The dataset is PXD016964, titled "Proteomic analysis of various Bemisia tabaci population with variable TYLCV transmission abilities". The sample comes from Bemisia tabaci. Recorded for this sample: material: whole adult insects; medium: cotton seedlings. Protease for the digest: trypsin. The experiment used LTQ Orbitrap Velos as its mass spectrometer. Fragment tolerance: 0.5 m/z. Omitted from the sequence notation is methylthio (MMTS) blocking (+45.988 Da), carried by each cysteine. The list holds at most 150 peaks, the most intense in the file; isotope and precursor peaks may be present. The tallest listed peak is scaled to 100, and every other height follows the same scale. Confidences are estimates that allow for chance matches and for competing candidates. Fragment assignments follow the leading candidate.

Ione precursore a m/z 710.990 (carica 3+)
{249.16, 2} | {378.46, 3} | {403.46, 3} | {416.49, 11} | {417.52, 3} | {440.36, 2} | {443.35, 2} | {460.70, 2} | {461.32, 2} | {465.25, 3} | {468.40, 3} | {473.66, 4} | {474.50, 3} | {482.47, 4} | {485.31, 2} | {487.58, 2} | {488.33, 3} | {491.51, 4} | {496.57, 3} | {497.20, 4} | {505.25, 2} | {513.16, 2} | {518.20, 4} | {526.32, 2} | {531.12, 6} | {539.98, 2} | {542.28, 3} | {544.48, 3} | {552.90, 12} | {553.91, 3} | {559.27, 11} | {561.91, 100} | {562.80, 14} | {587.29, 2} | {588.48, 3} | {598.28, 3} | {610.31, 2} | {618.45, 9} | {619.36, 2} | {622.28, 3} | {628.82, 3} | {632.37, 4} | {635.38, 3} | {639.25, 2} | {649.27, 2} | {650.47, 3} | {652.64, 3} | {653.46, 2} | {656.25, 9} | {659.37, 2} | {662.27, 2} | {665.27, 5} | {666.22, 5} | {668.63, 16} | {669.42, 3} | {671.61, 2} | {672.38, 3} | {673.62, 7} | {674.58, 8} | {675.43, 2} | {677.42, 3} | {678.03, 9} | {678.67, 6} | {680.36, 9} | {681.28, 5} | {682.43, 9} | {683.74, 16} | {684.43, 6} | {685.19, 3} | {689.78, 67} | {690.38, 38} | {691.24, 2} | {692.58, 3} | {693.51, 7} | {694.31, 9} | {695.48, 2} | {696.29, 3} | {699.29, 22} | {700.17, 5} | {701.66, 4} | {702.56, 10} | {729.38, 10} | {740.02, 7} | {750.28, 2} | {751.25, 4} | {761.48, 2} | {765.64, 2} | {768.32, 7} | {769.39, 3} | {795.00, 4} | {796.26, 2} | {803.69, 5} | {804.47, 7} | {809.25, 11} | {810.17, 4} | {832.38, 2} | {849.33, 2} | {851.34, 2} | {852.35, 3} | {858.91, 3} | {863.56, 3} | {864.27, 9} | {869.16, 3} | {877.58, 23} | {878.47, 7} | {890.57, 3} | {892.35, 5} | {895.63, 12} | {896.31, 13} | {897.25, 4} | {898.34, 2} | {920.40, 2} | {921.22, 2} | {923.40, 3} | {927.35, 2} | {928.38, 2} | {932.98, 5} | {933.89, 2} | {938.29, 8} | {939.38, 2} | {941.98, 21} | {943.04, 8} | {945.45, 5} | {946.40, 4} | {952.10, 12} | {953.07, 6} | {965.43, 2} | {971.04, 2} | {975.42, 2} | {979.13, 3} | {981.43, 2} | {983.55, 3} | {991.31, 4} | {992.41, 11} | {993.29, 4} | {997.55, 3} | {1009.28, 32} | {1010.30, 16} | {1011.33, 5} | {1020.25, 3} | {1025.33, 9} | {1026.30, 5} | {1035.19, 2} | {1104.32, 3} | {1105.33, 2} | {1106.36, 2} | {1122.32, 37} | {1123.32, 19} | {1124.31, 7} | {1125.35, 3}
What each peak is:
680.36 y5
809.25 y6 +E
938.29 y7 +E
1025.33 y8 +S
1122.32 y9 +P
561.91 y9++
618.45 y10++ +L
682.43 y11++ +Q
877.58 y14++ +FKD
941.98 y15++ +E
992.41 y16++ +T
768.32 b6
896.31 b7 +Q
1009.28 b8 +L
681.28 y5 iso1
769.39 b6 iso1
810.17 y6 iso1
897.25 b7 iso1
939.38 y7 iso1
1010.30 b8 iso1
1026.30 y8 iso1
1123.32 y9 iso1
Interpretation: M[+15.9949]TEFKDQLPSEECDKLR
Confidence in the match: confident
Close rivals: nothing close
Calculated mass: 2129.9432 Da
Matched intensity: 35%
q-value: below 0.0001
Precursor neutral mass: 2129.948 Da
Order taken from the database: F4-D6, C13-R17